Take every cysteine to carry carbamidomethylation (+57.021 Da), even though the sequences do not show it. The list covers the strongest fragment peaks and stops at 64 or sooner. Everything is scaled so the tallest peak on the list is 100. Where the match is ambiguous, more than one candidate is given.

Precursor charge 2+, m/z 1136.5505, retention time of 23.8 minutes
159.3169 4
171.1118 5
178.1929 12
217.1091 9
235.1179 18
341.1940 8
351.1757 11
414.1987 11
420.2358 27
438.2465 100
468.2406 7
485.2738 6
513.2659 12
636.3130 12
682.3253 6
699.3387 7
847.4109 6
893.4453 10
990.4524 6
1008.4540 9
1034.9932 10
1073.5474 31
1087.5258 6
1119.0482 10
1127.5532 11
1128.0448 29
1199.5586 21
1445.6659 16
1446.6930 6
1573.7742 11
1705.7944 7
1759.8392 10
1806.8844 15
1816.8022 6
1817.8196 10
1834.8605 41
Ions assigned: 341.1940 y3 +HGK | 438.2465 y4 +P | 1073.5474 y10 | 1445.6659 y13 +NEE | 1573.7742 y14 +K | 1759.8392 y16 +AD | 171.1118 b2 +VA | 414.1987 b4 +EN | 513.2659 b5 +V | 699.3387 b7 +AD | 1199.5586 b11 | 1834.8605 b17 | 1034.9932 b19++ +PH | 420.2358 y4-H2O | 1817.8196 b17-NH3 | 485.2738 a5 | 1127.5532 precursor-H2O++ | 1128.0448 precursor-NH3++ | 235.1179 internal PH | 636.3130 internal PSSNHI
Peptide call: VAENVADKNEEPSSNHIPHGK
P(correct): 90%
Modifications: none; Chemical formula: C95H150N30O35; Monoisotopic mass: 2271.0880 Da; Mass error: -0.7 ppm; Matched intensity: 75%; Backbone bonds with an ion: 9 of 20; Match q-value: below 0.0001; Protein: Protein GOLM2 (GOLM2, Q6P4E1); Organism: Homo sapiens; Residues whose order the peaks leave open: V1-A2, E3-N4, A6-D7, N9-E11, P12-I17, G20-K21

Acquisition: Sampled organism(s): Homo sapiens. Recorded for this sample: material: retinal pigment epithelium, organelle-enriched fraction; clinical group: no AMD (Minnesota Grading System stage 1). Digestion was done with trypsin. Which instrument? Orbitrap Fusion Lumos.